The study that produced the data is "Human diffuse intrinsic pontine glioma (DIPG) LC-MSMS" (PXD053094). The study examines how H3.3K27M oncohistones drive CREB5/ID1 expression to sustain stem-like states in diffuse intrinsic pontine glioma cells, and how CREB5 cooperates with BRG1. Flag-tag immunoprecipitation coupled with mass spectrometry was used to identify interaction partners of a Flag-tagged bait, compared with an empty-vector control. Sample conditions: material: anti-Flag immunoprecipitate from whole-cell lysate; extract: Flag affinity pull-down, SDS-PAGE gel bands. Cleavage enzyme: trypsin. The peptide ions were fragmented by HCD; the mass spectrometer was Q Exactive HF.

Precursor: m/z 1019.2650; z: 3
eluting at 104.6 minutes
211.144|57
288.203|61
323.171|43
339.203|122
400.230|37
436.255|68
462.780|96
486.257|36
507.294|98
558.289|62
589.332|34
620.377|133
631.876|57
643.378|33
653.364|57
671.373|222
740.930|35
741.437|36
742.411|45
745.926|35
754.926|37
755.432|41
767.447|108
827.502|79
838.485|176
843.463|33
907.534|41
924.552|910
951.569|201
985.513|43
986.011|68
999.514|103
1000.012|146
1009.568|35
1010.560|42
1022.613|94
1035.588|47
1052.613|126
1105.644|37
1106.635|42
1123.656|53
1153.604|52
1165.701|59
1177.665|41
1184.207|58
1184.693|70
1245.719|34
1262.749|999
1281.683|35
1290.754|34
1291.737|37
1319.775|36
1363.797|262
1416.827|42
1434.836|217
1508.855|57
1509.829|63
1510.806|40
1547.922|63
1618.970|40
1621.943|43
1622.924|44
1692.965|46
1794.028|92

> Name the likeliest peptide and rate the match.
GKDGSILPPQLALFAIATPLQPPSILEIR
Confidence: 0.99

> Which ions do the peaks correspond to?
{"211.144": "internal-LP", "288.203": "y2", "323.171": "internal-PPQ", "339.203": "internal-PQL", "436.255": "internal-LPPQ", "462.780": "y8²⁺", "507.294": "internal-PPQLA", "558.289": "b6", "589.332": "b12²⁺", "620.377": "internal-PPQLAL", "631.876": "y11²⁺", "643.378": "a7", "653.364": "b7-H2O", "671.373": "b7", "745.926": "b15-H2O²⁺", "754.926": "b15²⁺", "755.432": "b15²⁺+i", "827.502": "y7", "838.485": "b17-NH3²⁺", "907.534": "y8-NH3", "924.552": "y8", "1035.588": "y9-NH3", "1052.613": "y9", "1106.635": "b11", "1165.701": "y10", "1177.665": "b12", "1184.207": "y22-H2O²⁺", "1184.693": "y22-NH3²⁺", "1245.719": "y11-NH3", "1262.749": "y11", "1290.754": "b13", "1363.797": "y12", "1416.827": "y13-H2O", "1434.836": "y13", "1508.855": "b15", "1547.922": "y14", "1618.970": "y15", "1621.943": "b16", "1692.965": "b17", "1794.028": "b18"}